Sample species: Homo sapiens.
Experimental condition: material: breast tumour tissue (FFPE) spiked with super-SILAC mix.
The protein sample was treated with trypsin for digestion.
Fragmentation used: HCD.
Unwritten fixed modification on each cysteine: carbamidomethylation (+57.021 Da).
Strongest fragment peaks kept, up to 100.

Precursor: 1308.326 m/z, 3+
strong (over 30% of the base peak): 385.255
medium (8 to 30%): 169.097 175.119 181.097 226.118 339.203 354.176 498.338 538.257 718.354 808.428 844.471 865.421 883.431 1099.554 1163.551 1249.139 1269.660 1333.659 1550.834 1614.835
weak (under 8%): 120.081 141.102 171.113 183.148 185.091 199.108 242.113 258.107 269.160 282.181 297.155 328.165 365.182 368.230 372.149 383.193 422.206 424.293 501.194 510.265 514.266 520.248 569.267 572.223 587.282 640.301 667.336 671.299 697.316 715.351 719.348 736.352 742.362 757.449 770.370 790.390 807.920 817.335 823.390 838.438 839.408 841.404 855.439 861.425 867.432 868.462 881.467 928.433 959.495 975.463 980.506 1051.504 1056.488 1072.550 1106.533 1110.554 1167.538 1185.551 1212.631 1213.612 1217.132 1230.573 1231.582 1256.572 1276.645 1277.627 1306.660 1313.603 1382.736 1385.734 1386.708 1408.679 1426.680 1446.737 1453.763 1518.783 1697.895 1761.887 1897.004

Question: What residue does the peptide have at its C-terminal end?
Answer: It is arginine (R).

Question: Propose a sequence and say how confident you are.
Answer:
* GLVGGQEEASQEAGLPAGAGPSPTFPALGIGM(ox)DSCVIPLR - probable

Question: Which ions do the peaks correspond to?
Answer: 120.081 imm F, 141.102 int(PA-CO), 169.097 int(PA), 171.113 b2, 175.119 y1, 181.097 int(PT-H2O), 185.091 int(PS), 199.108 int(PT), 226.118 int(PAG), 242.113 int(GPS), 258.107 int(QE), 282.181 int(LPA), 297.155 int(PAGA), 339.203 int(AGLP), 354.176 int(PAGAG), 368.230 y3-NH3, 372.149 int(GGQE), 383.193 int(PSPT), 385.255 y3, 498.338 y4, 514.266 int(PTFPA), 667.336 y12^2, 715.351 y13-NH3^2, 757.449 y6, 770.370 b8, 807.920 y15^2, 808.428 y15^2 iso1, 823.390 b9-H2O, 841.404 b9, 844.471 y7, 881.467 y16^2, 928.433 b10, 959.495 y8, 980.506 y18^2, 1056.488 b11, 1072.550 y20^2, 1099.554 y10-CH4SO, 1106.533 y9, 1163.551 y10, 1167.538 b12-H2O, 1185.551 b12, 1217.132 y25-CH4SO^2, 1249.139 y25^2, 1256.572 b13, 1269.660 y12-CH4SO, 1276.645 y11, 1313.603 b14, 1333.659 y12, 1408.679 b15-H2O, 1426.680 b15, 1446.737 y13, 1550.834 y15-CH4SO, 1614.835 y15, 1697.895 y16-CH4SO, 1761.887 y16

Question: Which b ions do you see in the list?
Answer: b2, b8, b9, b10, b11, b12, b13, b14 and b15.

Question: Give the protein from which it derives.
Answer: Selenide, water dikinase 2 (SEPHS2, Q99611), residues 88 to 127.

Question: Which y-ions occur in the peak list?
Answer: y1, y3, y4, y6, y7, y8, y9, y10, y11, y12, y13, y15, y16, y18, y20 and y25.